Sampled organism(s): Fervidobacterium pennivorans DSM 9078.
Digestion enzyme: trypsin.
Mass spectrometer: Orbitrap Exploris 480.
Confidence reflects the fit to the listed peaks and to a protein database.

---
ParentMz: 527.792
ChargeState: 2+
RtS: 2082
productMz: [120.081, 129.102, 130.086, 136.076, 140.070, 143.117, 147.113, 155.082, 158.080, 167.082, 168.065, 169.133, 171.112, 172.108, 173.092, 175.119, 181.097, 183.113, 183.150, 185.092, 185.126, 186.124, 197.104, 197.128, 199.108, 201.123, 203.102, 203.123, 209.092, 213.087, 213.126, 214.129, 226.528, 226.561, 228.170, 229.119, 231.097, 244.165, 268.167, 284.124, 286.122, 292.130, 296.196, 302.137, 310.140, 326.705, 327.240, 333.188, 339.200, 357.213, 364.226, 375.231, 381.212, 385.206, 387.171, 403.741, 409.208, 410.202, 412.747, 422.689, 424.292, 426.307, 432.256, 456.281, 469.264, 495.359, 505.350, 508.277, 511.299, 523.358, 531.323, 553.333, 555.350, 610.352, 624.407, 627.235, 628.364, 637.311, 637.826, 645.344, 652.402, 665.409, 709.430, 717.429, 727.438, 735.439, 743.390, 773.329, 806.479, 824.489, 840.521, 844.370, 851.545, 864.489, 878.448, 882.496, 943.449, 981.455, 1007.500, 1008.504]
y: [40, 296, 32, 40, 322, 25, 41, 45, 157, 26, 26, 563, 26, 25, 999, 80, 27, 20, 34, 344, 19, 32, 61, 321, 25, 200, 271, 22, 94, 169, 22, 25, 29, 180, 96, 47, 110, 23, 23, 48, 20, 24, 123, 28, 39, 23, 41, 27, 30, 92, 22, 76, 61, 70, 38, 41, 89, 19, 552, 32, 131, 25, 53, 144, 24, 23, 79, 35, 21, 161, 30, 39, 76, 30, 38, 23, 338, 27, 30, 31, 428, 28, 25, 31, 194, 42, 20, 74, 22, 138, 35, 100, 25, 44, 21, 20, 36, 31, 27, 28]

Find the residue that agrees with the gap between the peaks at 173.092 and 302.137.
The distance between the peaks is 129.045, which fits the residue mass of glutamate (E), 129.043.

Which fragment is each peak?
- y2-H2O, 155.082
- y2, 173.092
- a2, 203.102
- b2-H2O, 213.087
- b2, 231.097
- y3-H2O, 284.124
- internal-PVV, 296.196
- y3, 302.137
- b3-H2O, 310.140
- internal-VVK, 327.240
- internal-KVE, 357.213
- y7^2, 364.226
- y8-H2O^2, 403.741
- b4-H2O, 409.208
- y8^2, 412.747
- internal-PVVK, 424.292
- internal-VVKV, 426.307
- internal-VKVE, 456.281
- b5-H2O, 508.277
- internal-PVVKV, 523.358
- y6-H2O, 610.352
- y6, 628.364
- internal-PVVKVE, 652.402
- y7-H2O, 709.430
- y7, 727.438
- b7-H2O, 735.439
- y8-H2O, 806.479
- y8, 824.489
- b8-H2O, 864.489
- b8, 882.496

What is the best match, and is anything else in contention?
ETPVVKVEPG (almost certain, 99%)

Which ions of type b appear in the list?
b2 and b8.